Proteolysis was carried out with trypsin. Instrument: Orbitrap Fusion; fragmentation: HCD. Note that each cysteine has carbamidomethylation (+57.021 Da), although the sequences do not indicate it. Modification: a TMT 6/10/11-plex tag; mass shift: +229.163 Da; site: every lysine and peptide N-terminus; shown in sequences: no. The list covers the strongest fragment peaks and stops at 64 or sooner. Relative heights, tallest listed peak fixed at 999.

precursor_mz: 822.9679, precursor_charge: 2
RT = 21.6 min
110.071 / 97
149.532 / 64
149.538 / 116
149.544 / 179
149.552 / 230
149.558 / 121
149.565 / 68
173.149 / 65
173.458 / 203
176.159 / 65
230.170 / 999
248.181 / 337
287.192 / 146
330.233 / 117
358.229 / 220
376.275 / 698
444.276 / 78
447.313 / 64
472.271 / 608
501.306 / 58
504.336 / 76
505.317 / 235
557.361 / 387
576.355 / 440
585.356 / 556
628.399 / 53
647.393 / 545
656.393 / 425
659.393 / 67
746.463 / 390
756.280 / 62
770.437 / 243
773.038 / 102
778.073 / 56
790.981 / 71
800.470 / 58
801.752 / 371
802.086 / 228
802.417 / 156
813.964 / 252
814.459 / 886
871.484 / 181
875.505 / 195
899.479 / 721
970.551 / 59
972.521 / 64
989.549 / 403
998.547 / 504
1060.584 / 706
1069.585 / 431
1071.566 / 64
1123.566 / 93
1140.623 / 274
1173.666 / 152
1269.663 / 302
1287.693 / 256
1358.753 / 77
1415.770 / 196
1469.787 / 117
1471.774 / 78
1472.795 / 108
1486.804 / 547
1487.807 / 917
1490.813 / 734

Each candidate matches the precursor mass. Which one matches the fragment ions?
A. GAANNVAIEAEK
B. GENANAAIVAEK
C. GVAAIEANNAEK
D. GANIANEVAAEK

D

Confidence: 0.99
Interpreted peaks: 230.17 cleaved tag, 287.19 b1, 330.23 a2, 358.23 b2, 376.28 y1, 444.28 a3, 472.27 b3, 505.32 y2, 557.36 a4, 576.36 y3, 585.36 b4, 628.40 a5, 647.39 y4, 656.39 b5, 746.46 y5, 770.44 b6, 813.96 p-H2O^2+, 814.46 p-NH3^2+, 871.48 a7, 875.51 y6, 899.48 b7, 970.55 a8, 972.52 y7-NH3, 989.55 y7, 998.55 b8, 1060.58 y8, 1069.59 b9, 1140.62 b10, 1173.67 y9, 1269.66 b11, 1358.75 y11